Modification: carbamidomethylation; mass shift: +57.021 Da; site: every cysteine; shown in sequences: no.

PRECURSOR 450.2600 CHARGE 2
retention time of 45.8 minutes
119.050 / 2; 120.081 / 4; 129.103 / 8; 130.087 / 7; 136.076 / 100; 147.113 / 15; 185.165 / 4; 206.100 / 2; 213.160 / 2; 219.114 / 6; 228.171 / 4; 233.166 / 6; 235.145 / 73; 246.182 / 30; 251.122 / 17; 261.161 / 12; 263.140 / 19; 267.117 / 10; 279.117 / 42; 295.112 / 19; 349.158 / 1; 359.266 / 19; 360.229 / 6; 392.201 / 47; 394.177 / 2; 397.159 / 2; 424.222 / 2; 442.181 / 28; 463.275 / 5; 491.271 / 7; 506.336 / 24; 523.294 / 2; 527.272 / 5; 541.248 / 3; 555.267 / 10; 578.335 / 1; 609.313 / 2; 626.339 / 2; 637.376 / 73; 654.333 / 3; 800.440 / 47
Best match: VYMFLVK, 99%
PTMs: none | Error: +7.6 ppm | Intensity explained: 95% | Observed mass: 898.505 Da
Explained peaks:
Imm-F 120.081
y1-18 129.103
y1-17 130.087
Imm-Y 136.076
y1 147.113
int. LV-28 185.165
int. LV 213.160
y2-18 228.171
int. FL-28 233.166
a2 235.145
y2 246.182
int. MF-28 251.122
int. FL 261.161
b2 263.140
int. YM-28 267.117
int. MF 279.117
int. YM 295.112
y3 359.266
int. FLV 360.229
int. MFL 392.201
b3 394.177
int. YMF 442.181
int. MFLV 491.271
y4 506.336
b4 541.248
int. YMFL 555.267
a5 626.339
y5 637.376
b5 654.333
y6 800.440

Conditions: The origin of the sample is Homo sapiens. The data were collected using HCD fragmentation.